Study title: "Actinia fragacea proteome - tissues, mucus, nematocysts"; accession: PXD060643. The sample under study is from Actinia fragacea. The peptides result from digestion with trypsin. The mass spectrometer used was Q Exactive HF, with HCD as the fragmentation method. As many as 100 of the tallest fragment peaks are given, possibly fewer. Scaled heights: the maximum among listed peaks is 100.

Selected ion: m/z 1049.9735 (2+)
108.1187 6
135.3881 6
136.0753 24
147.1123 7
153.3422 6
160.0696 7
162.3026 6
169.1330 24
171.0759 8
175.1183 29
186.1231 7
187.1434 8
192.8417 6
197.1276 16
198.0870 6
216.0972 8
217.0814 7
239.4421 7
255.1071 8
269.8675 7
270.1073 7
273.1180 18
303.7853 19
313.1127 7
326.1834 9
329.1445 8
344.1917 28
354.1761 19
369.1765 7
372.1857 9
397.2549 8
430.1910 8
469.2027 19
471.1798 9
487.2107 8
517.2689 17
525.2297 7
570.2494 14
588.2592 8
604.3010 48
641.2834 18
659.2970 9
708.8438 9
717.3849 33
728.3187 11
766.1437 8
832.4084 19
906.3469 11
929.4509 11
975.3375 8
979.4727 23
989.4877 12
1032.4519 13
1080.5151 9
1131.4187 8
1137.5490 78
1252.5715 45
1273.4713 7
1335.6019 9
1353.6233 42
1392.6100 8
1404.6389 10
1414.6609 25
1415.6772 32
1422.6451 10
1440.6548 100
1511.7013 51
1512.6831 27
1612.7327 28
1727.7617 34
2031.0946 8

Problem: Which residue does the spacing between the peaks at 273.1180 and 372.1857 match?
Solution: The gap is 99.0677, which matches valine (V), residue mass 99.0684.

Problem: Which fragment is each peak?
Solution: 175.1183 y(1), 517.2689 y(4), 604.3010 y(5), 717.3849 y(6), 832.4084 y(7), 979.4727 y(8), 1080.5151 y(9), 1137.5490 y(10), 1252.5715 y(11), 1353.6233 y(12), 1440.6548 y(13), 1511.7013 y(14), 1612.7327 y(15), 1727.7617 y(16), 216.0972 b(3), 273.1180 b(4), 372.1857 b(5), 487.2107 b(6), 588.2592 b(7), 659.2970 b(8), 1335.6019 y(12)-H2O, 1422.6451 y(13)-H2O, 198.0870 b(3)-H2O, 255.1071 b(4)-H2O, 354.1761 b(5)-H2O, 469.2027 b(6)-H2O, 570.2494 b(7)-H2O, 641.2834 b(8)-H2O, 728.3187 b(9)-H2O, 344.1917 a(5), 217.0814 int(DT), 329.1445 int(GGVD), 430.1910 int(DISN)

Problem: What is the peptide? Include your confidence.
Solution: GTGGVDTASTDGTFDISNLDR
Confidence: 0.99

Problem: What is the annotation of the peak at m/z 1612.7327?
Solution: m/z 1612.7327 is labelled y(15), which refers to the last 15 residues (TASTDGTFDISNLDR), charge 1+.

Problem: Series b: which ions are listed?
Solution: b3, b4, b5, b6, b7 and b8.

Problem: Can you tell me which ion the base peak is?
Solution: The signal at m/z 1440.6548 is annotated y(13): the last 13 residues (STDGTFDISNLDR), charge 1+.

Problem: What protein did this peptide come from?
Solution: creatine kinase (LOC116295265, A0A6P8I1Y8, Actinia tenebrosa), residues 348 to 368.